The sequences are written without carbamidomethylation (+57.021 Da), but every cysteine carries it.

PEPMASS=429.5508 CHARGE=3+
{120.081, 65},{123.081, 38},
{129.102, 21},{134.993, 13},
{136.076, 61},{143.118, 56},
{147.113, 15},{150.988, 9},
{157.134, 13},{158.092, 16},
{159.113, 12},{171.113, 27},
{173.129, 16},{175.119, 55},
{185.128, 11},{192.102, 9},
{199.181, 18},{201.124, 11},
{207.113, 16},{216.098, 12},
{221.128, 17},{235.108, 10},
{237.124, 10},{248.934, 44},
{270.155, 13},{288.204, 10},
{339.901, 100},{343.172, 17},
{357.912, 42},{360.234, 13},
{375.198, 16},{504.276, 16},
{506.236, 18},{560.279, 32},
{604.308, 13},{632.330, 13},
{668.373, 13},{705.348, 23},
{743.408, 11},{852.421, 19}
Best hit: VAYTFTEDGRK
Confidence: 0.99
Chemical formula: C57H87N15O19; Error: +0.2 ppm; Share of listed intensity explained: 33%; Cleavages seen: 6 of 10; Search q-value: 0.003; Source protein: Large ribosomal subunit protein uL24 (rplX, Q31L18)
Assignments: Imm-F at 120.08, y1-H2O at 129.10, Imm-Y at 136.08, a2 at 143.12, y1 at 147.11, b2 at 171.11, y3 at 360.23, y5 at 604.31, y6 at 705.35, y7 at 852.42

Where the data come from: The sample under study is from Synechococcus elongatus PCC 7942 = FACHB-805. The sample: strain: PCC 7942; material: cells; genotype: sucrose export strain (CscB-SPS); extract: streptavidin-enriched biotinylated proteins; comparison: NblS-APEX2 bait versus parent strain without fusion. The sample was digested using trypsin. Instrument for these spectra: Q Exactive. Fragment peaks have been charge-reduced to 1+ wherever their charge could be determined.